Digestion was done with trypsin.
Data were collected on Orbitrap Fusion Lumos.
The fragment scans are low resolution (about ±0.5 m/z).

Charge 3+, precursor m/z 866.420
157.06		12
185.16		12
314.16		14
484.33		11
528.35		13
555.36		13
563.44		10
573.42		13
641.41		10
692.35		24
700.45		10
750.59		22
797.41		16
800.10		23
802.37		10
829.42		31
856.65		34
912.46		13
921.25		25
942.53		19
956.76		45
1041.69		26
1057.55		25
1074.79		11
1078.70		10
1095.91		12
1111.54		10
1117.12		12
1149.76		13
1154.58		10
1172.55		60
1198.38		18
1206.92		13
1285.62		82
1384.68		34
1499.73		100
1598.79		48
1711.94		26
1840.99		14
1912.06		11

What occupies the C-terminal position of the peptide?
K = lysine.

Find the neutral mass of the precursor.
2596.238 Da, found by subtracting 1.00728 from the m/z and multiplying the difference by 3.

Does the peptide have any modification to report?
No modifications to list.

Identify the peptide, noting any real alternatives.
LADSEGLAELVDVLDDLHEETGEK
Assignment confidence: very strong

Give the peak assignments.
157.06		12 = none
185.16		12 = b2
314.16		14 = none
484.33		11 = none
528.35		13 = none
555.36		13 = b6-H2O
563.44		10 = y5
573.42		13 = b6
641.41		10 = none
692.35		24 = y6
700.45		10 = none
750.59		22 = y13^2
797.41		16 = none
800.10		23 = y14^2
802.37		10 = none
829.42		31 = y7
856.65		34 = y15^2
912.46		13 = none
921.25		25 = y16^2
942.53		19 = y8
956.76		45 = y17^2
1041.69		26 = y19^2
1057.55		25 = y9
1074.79		11 = none
1078.70		10 = none
1095.91		12 = none
1111.54		10 = none
1117.12		12 = none
1149.76		13 = y21^2
1154.58		10 = y10-H2O
1172.55		60 = y10
1198.38		18 = none
1206.92		13 = y22^2
1285.62		82 = y11
1384.68		34 = y12
1499.73		100 = y13
1598.79		48 = y14
1711.94		26 = y15
1840.99		14 = y16
1912.06		11 = y17

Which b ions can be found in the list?
b2 and b6.

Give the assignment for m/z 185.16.
m/z 185.16 corresponds to b2, i.e. the first 2 residues (LA), charge 1+.

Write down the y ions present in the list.
y5, y6, y7, y8, y9, y10, y11, y12, y13, y14, y15, y16, y17, y19, y21 and y22.

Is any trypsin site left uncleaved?
There are none.